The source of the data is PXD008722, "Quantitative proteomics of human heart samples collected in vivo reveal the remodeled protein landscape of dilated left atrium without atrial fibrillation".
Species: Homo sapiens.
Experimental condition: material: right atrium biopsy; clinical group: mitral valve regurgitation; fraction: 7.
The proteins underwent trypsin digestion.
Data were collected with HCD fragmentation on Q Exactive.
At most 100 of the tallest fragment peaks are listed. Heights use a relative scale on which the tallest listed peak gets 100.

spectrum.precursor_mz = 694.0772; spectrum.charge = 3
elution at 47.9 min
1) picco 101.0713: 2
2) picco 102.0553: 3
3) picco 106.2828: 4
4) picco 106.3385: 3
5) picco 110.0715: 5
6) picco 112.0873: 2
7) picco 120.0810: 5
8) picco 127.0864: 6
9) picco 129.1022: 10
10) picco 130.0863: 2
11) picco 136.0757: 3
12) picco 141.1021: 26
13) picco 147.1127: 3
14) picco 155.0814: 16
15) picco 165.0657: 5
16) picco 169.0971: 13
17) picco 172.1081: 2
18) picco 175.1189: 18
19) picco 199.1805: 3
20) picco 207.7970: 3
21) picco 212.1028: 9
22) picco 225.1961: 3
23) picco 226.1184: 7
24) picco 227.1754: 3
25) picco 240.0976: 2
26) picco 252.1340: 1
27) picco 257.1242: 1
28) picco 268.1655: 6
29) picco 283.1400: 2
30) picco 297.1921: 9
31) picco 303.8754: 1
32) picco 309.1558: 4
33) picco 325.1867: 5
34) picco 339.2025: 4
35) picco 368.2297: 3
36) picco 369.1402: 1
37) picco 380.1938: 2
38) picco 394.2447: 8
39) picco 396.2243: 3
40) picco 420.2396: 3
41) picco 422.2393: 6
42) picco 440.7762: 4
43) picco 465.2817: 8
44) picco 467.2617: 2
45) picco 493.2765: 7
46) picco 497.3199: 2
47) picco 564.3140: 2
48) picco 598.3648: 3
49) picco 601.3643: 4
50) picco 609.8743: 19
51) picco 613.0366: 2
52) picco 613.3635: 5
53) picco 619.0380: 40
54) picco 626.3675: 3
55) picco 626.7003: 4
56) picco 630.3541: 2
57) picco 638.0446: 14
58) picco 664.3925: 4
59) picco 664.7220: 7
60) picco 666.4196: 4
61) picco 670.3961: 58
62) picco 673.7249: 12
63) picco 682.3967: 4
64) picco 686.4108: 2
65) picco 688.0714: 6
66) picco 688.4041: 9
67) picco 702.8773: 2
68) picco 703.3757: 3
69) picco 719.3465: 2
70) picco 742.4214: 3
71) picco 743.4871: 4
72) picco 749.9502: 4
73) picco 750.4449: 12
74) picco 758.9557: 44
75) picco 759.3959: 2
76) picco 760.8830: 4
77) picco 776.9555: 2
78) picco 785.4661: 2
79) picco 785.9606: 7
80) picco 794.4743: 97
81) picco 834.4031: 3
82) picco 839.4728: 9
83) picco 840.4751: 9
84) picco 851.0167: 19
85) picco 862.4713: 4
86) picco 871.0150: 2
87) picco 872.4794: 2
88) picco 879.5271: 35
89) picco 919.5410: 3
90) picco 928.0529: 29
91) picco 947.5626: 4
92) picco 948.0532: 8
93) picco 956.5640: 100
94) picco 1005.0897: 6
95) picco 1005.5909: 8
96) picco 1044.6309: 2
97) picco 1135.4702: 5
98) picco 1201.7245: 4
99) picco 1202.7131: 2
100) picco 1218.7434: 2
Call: APGPGLAQGLPQLHSLVLRR 99%
Calculated monoisotopic mass: 2079.2065 Da
Share of listed intensity explained: 80%
Bonds covered: 13 of 19
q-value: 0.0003
From protein: Leucine-rich repeat-containing protein 47 (LRRC47, Q8N1G4)
Species: Homo sapiens
Observed mass: 2079.210 Da
Order not shown by the fragments: Q8-G9, P11-Q12, S15-R19
Fragment annotation:
- 101.07: imm(Q)
- 110.07: imm(H)
- 112.09: imm(R-NH3)
- 127.09: int PG-CO
- 141.10: a2
- 155.08: int PG
- 169.10: b2
- 175.12: y1
- 212.10: int GPG
- 226.12: b3
- 252.13: int PGP
- 257.12: int AQG
- 268.17: int PGL
- 309.16: int PGPG
- 325.19: int GPGL
- 339.20: int LPQ
- 380.19: b5
- 396.22: int QGLP
- 422.24: int PGPGL
- 440.78: y7^2+
- 465.28: a6
- 467.26: int PGLAQ
- 493.28: b6
- 497.32: y8^2+
- 564.31: b7
- 601.36: y10-NH3^2+
- 609.87: y10^2+
- 619.04: y17^3+
- 638.04: y18^3+
- 666.42: y11^2+
- 670.40: y19^3+
- 686.41: y12-NH3^2+
- 688.07: parent-H2O^3+
- 688.40: parent-NH3^3+
- 743.49: y6
- 749.95: y13-H2O^2+
- 750.44: y13-NH3^2+
- 758.96: y13^2+
- 785.47: y14-H2O^2+
- 785.96: y14-NH3^2+
- 794.47: y14^2+
- 851.02: y15^2+
- 862.47: b10
- 871.02: y16-NH3^2+
- 879.53: y16^2+
- 919.54: y17-NH3^2+
- 928.05: y17^2+
- 947.56: y18-H2O^2+
- 948.05: y18-NH3^2+
- 956.56: y18^2+
- 1005.09: y19^2+
- 1005.59: y19^2+ isotope
- 1201.72: y10-NH3
- 1218.74: y10